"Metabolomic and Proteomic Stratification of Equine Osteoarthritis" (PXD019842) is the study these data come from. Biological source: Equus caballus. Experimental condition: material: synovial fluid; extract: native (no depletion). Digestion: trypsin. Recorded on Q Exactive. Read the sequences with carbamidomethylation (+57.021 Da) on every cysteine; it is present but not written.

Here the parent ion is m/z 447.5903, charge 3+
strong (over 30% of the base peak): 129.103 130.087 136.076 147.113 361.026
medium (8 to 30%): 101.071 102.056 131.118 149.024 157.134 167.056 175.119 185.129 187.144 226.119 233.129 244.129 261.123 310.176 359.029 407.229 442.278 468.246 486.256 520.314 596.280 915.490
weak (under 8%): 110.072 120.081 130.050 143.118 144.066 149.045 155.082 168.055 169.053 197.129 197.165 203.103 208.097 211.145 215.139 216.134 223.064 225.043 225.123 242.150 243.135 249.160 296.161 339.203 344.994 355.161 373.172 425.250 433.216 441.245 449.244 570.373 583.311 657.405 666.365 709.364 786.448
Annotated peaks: {"175.12": "y1 +R", "442.28": "y4 +PGL", "570.37": "y5 +K", "657.41": "y6 +S", "786.45": "y7 +E", "915.49": "y8 +E", "242.15": "b2 +LQ", "425.25": "y4-NH3", "449.24": "y8-H2O++", "225.12": "b2-NH3", "296.16": "b3-NH3", "441.25": "b8-H2O++", "101.07": "immonium Q", "102.06": "immonium E"}
Rank 1: LQALEESKPGLR (fairly high, 90%)
Modified residues: none
Calculated monoisotopic mass: 1339.7460 Da
Mass error: +2.3 ppm
Intensity explained: 15%
Protein match: Ribonuclease inhibitor (RNH1, A0A3Q2GW51)
Species: Equus caballus
Residues whose order the peaks leave open: L1-Q2, A3-L4, P9-L11